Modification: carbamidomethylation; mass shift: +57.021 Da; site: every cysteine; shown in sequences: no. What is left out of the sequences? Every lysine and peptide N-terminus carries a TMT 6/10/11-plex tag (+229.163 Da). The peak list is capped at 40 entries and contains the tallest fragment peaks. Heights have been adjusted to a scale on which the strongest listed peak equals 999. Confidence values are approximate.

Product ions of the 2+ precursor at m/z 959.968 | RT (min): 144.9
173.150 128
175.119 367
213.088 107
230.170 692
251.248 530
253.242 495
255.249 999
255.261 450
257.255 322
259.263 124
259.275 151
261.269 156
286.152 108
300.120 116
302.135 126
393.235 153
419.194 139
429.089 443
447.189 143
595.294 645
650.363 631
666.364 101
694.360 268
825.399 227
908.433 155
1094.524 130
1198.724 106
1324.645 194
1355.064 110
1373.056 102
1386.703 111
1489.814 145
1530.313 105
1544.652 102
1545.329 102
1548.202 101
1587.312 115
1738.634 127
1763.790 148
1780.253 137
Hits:
1. YSDVMTMPDSFIQR (strong)
Modifications: only the fixed ones | Formula: C81[13C]4H132N19[15N]O26S2 | Explained intensity: 42% | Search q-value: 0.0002 | Source protein: Pyruvate kinase (A0A3Q2CNI3) | Location: 14-27 | Precursor neutral mass: 1917.921 Da | Stretches of unproven order: S2-D3, T6-D9, S10-Q13
Fragment annotation:
ion	m/z
cleaved tag	230.170
b(3)	595.294
y(5)	650.363
y(1)	175.119
b(4)	694.360
b(5)	825.399
y(11)	1324.645
b(6)-H2O	908.433
b(1)	393.235
internal DVMT	447.189
y(9)	1094.524
internal SDV	302.135
internal PDS	300.120
y(2)-NH3	286.152
a(4)	666.364

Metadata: Sample: Cyprinodon variegatus. Sample details: run type: fraction series; material: liver; sex: male; TMT mix: 5 ethinyl estradiol 100 ng/L pools and 5 solvent control (DMSO) pools; time: 7 days exposure. For digestion, trypsin was used. Analysis was carried out on LTQ Orbitrap Elite.